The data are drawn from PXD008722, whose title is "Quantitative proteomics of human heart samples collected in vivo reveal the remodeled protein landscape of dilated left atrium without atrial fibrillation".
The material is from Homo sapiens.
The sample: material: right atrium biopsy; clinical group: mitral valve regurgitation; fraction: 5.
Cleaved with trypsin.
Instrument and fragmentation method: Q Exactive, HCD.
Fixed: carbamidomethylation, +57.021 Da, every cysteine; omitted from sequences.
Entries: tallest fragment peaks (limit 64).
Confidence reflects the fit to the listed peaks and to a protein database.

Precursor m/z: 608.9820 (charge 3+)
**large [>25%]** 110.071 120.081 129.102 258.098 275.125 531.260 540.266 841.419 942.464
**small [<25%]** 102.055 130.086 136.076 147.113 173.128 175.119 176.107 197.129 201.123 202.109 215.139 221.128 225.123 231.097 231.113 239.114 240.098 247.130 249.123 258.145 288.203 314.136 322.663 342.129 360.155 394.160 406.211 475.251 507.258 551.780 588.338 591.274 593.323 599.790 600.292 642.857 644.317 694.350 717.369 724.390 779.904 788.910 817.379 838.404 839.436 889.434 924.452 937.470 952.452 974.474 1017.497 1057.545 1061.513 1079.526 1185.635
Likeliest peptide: FTEYVKDGLKHTCVK (0.99)
Monoisotopic mass: 1823.9240 Da | Cleavages seen: 10 of 14 | Source protein: Mitochondrial import inner membrane translocase subunit Tim21 (TIMM21, Q9BVV7) | Position in protein: 180-194 | Organism: Homo sapiens | Precursor neutral mass: 1823.924 Da
Interpreted peaks: 147.113: y1 +K; 406.211: y3 +CV; 507.258: y4 +T; 644.317: y5 +H; 322.663: y5^2; 1057.545: y9; 1185.635: y10 +K; 593.323: y10^2; 642.857: y11^2 +V; 724.390: y12^2 +Y; 788.910: y13^2 +E; 839.436: y14^2 +T; 249.123: b2 +FT; 129.102: y1-H2O; 130.086: y1-NH3; 779.904: y13-H2O^2; 231.113: b2-H2O; 360.155: b3-H2O; 221.128: a2; 394.160: internal TEY; 102.055: imm E; 110.071: imm H; 120.081: imm F; 136.076: imm Y